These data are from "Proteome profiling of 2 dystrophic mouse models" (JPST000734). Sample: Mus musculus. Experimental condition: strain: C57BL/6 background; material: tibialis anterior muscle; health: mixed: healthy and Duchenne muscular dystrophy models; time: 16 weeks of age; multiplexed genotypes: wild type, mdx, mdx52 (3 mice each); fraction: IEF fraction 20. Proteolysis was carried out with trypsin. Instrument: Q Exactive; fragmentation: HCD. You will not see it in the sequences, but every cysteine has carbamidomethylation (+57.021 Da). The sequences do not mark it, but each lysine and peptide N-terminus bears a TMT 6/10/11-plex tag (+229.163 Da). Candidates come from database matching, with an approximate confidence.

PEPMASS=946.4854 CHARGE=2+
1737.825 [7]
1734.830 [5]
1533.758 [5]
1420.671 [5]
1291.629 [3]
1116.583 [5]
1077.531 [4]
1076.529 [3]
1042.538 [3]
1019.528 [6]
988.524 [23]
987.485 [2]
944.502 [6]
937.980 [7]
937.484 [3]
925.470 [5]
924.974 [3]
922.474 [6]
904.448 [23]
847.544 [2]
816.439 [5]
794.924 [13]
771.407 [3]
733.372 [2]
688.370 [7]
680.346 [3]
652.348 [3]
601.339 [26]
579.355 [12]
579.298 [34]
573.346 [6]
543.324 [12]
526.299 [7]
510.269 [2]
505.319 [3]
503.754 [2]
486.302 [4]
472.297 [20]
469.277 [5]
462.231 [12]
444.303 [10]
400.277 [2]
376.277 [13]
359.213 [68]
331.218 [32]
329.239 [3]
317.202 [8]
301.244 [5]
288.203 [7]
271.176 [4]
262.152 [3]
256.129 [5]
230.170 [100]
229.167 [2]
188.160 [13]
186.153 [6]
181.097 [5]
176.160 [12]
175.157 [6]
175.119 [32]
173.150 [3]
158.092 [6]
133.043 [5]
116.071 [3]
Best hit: EIESTDTACIGPTLR
Confidence in the match: 99%
Mass error: +0.1 ppm | Backbone bonds with an ion: 10 of 14 | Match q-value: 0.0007 | From protein: Exocyst complex component 6B (Exoc6b, A6H5Z3) | Protein positions: 23-37 | Protein's organism: Mus musculus | Observed mass: 1890.956 Da
Assigned peaks:
1737.825 [7] [n/a]
1734.830 [5] [n/a]
1533.758 [5] [y14]
1420.671 [5] [y13]
1291.629 [3] [y12]
1116.583 [5] [n/a]
1077.531 [4] [n/a]
1076.529 [3] [b8]
1042.538 [3] [n/a]
1019.528 [6] [n/a]
988.524 [23] [y9]
987.485 [2] [b7-18]
944.502 [6] [n/a]
937.980 [7] [precursor-17(2+)]
937.484 [3] [precursor-18(2+)]
925.470 [5] [n/a]
924.974 [3] [n/a]
922.474 [6] [n/a]
904.448 [23] [b6]
847.544 [2] [n/a]
816.439 [5] [y7]
794.924 [13] [n/a]
771.407 [3] [b5-18]
733.372 [2] [n/a]
688.370 [7] [b4]
680.346 [3] [n/a]
652.348 [3] [n/a]
601.339 [26] [b3]
579.355 [12] [n/a]
579.298 [34] [n/a]
573.346 [6] [a3]
543.324 [12] [y5]
526.299 [7] [y5-17]
510.269 [2] [n/a]
505.319 [3] [n/a]
503.754 [2] [n/a]
486.302 [4] [y4]
472.297 [20] [b2]
469.277 [5] [y4-17]
462.231 [12] [n/a]
444.303 [10] [a2]
400.277 [2] [n/a]
376.277 [13] [n/a]
359.213 [68] [b1]
331.218 [32] [a1]
329.239 [3] [n/a]
317.202 [8] [n/a]
301.244 [5] [n/a]
288.203 [7] [y2]
271.176 [4] [y2-17]
262.152 [3] [n/a]
256.129 [5] [int GPT]
230.170 [100] [cleaved tag]
229.167 [2] [n/a]
188.160 [13] [n/a]
186.153 [6] [n/a]
181.097 [5] [n/a]
176.160 [12] [n/a]
175.157 [6] [n/a]
175.119 [32] [y1]
173.150 [3] [n/a]
158.092 [6] [y1-17]
133.043 [5] [immonium C(cam)]
116.071 [3] [n/a]